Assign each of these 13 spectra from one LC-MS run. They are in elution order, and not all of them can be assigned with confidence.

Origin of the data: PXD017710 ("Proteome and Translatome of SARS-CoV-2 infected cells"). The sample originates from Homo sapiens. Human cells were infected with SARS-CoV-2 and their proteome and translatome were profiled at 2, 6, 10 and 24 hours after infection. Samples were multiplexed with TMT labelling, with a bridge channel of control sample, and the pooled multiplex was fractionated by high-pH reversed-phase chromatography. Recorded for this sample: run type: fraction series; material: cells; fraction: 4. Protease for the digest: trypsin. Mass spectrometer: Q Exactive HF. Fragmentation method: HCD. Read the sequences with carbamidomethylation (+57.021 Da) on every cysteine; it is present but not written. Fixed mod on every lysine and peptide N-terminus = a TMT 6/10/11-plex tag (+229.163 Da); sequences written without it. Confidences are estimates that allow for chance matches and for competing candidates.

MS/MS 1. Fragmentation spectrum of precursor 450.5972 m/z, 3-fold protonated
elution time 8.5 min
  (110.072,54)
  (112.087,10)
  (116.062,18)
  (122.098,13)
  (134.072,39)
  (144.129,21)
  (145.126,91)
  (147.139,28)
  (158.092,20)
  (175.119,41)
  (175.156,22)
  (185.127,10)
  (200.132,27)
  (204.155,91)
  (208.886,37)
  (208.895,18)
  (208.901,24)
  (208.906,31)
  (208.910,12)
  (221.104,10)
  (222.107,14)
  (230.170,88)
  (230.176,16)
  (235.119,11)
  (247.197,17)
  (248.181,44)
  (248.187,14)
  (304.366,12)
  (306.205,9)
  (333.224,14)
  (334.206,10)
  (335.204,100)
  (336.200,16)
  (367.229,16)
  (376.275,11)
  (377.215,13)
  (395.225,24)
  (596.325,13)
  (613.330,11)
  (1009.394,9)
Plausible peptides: unassigned
Observed mass: 1348.770 Da

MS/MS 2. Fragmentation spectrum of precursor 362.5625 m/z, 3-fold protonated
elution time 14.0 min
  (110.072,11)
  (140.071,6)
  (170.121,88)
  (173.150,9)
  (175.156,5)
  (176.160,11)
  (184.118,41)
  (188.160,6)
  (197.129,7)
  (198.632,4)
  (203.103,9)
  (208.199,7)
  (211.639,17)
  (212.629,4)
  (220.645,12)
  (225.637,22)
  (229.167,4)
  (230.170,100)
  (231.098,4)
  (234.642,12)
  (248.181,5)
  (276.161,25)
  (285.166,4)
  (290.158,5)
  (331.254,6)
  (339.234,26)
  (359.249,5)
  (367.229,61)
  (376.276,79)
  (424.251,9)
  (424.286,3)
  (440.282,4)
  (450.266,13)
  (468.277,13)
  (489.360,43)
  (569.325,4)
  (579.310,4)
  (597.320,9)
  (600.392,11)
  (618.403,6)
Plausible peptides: not identified
Observed mass: 1084.666 Da

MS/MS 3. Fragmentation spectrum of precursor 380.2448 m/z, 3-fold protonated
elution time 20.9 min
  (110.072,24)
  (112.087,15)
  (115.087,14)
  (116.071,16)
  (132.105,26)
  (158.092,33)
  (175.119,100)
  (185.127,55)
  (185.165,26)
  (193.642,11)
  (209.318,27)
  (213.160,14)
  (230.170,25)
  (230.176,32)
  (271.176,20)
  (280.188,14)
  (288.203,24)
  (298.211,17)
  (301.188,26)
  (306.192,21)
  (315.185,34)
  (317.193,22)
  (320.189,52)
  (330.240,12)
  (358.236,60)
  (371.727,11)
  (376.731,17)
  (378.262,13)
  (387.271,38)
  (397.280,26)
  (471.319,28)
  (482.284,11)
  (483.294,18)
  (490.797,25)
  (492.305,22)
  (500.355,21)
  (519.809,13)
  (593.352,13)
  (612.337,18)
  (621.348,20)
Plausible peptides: unidentified
Observed mass: 1137.713 Da

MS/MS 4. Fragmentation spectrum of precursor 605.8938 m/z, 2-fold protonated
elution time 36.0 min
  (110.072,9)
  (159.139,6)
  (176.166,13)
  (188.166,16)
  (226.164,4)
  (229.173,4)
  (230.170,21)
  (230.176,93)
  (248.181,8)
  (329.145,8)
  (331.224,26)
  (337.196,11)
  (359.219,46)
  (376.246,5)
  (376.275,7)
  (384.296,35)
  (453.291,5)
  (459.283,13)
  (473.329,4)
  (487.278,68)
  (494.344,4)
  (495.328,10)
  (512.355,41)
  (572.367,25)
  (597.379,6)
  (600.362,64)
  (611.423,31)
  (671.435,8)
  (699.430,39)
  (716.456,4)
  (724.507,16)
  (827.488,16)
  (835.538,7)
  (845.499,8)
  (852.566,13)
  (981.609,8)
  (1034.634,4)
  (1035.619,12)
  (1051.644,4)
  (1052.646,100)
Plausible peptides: none found
Observed mass: 1209.773 Da

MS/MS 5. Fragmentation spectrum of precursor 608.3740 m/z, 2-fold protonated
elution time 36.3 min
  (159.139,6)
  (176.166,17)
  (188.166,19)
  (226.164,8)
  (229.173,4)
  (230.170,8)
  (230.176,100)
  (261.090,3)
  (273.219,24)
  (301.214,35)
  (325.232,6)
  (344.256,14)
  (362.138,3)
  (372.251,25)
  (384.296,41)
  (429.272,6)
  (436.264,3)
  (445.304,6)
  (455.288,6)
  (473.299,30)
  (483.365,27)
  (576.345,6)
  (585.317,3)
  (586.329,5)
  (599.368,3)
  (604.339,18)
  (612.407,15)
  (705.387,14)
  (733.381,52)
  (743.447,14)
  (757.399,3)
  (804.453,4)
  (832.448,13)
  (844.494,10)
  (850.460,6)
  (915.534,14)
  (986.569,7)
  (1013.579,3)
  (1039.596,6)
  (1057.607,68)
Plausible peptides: no reliable match
Observed mass: 1214.733 Da

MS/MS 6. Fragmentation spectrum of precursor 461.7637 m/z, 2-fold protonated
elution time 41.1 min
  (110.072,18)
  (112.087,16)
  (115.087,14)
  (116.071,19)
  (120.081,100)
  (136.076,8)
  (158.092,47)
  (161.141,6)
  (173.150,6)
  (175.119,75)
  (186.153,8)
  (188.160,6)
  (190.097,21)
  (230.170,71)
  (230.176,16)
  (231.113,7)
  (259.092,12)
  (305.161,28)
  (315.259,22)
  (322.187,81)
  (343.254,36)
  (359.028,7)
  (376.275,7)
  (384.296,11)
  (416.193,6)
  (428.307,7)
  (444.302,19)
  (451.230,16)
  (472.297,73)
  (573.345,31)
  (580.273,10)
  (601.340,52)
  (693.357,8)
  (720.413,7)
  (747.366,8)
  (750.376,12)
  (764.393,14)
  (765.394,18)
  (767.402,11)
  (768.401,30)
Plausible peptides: unidentified
Observed mass: 921.513 Da

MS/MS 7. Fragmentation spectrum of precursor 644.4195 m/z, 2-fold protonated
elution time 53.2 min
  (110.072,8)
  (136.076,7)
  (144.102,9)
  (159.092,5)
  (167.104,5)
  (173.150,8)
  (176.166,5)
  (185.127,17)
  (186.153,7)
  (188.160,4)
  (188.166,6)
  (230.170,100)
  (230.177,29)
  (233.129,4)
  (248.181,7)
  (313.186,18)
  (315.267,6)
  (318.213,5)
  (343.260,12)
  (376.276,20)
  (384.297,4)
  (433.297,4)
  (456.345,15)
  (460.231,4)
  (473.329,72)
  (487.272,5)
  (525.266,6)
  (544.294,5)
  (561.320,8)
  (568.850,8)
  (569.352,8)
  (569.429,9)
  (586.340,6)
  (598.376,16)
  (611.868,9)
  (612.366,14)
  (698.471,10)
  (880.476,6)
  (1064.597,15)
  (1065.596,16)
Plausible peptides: unassigned
Observed mass: 1286.824 Da

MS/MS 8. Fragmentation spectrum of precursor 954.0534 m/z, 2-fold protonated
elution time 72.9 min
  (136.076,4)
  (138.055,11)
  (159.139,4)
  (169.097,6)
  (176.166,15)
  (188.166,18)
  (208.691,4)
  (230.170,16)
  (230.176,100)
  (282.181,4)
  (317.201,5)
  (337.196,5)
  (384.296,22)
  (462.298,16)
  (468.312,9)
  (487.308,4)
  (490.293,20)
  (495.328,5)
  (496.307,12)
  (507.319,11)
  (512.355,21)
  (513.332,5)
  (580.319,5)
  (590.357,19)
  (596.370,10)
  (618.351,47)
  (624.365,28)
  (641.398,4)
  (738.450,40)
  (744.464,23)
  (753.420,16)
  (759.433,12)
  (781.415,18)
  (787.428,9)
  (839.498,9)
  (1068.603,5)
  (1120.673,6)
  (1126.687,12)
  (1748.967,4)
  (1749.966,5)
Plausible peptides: unassigned
Observed mass: 1906.092 Da

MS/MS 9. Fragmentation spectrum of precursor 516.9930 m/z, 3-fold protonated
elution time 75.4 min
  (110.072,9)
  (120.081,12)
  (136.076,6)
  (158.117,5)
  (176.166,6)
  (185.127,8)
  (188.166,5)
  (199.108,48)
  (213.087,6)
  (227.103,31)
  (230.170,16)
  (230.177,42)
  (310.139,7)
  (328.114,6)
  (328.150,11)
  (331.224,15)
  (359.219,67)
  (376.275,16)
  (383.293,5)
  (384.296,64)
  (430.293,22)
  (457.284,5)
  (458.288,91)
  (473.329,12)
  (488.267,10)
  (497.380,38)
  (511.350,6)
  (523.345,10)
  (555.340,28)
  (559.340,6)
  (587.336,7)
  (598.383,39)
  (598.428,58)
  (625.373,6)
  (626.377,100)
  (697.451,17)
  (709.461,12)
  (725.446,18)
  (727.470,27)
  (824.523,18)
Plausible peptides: unassigned
Observed mass: 1547.957 Da

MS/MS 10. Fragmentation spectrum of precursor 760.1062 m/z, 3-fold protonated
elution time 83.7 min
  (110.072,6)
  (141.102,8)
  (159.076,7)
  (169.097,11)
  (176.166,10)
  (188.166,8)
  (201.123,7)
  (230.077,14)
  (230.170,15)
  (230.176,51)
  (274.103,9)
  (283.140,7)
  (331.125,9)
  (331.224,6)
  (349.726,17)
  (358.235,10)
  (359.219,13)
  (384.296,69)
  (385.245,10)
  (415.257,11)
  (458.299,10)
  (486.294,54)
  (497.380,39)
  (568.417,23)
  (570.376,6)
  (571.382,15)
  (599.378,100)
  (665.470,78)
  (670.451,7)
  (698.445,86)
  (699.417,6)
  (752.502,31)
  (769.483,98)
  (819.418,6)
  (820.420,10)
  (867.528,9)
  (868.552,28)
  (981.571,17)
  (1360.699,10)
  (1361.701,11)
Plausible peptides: no peptide assigned
Observed mass: 2277.297 Da

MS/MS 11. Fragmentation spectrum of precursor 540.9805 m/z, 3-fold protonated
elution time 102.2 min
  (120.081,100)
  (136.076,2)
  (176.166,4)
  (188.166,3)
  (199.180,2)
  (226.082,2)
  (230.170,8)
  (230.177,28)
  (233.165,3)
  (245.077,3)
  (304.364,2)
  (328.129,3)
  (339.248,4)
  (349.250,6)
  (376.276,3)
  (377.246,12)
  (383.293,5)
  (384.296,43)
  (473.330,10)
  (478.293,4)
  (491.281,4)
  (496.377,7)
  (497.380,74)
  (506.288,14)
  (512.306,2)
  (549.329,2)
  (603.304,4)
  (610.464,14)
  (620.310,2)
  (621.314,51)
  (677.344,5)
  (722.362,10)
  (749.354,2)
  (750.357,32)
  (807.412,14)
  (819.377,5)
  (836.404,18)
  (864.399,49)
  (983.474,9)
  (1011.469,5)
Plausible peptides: unassigned
Observed mass: 1619.920 Da

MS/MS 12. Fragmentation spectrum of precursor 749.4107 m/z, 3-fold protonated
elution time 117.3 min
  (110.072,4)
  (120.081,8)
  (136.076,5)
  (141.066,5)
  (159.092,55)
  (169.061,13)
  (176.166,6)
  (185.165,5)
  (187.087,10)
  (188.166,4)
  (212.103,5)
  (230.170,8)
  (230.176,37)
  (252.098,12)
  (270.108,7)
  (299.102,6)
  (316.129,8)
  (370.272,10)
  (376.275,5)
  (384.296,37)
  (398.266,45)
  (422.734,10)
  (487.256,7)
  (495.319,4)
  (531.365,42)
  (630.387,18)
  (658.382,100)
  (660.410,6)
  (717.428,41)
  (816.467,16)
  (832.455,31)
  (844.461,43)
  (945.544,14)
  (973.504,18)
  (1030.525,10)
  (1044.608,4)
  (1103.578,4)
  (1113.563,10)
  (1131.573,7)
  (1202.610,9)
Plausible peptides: unidentified
Observed mass: 2245.210 Da

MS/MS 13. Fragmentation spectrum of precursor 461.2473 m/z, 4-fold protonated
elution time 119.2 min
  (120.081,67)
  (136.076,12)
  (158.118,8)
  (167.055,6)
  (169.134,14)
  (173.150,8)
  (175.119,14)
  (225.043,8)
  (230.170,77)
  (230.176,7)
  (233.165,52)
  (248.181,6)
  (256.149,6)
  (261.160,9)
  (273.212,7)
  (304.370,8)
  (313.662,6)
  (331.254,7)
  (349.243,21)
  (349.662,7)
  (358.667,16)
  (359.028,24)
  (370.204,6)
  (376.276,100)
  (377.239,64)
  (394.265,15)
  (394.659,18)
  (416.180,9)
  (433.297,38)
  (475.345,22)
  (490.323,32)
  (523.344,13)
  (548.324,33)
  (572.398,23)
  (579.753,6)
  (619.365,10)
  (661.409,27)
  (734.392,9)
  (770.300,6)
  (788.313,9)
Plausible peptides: unknown
Observed mass: 1840.960 Da